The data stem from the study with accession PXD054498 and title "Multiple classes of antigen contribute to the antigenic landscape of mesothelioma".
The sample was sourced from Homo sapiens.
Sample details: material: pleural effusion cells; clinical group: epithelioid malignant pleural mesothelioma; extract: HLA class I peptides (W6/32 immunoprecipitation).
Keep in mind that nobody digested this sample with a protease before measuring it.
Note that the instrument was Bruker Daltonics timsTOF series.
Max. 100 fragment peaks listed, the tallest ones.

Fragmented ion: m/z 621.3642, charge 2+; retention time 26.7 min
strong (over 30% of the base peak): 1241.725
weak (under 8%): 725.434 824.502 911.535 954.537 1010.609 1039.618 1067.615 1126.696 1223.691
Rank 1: DVVSVGRLQIR
Est. probability: 90%
PTMs: none
Chemical formula: C53H96N18O16
Monoisotopic mass: 1240.7252 Da
Cleavages seen: 3 of 10
Taxon: Homo sapiens
Stretches of unproven order: V2-Q9
Assignments: {"725.434": "y6-NH3", "824.502": "y7-NH3", "911.535": "y8-NH3", "954.537": "b9", "1010.609": "y9-NH3", "1039.618": "a10", "1067.615": "b10", "1126.696": "y10", "1241.725": "p"}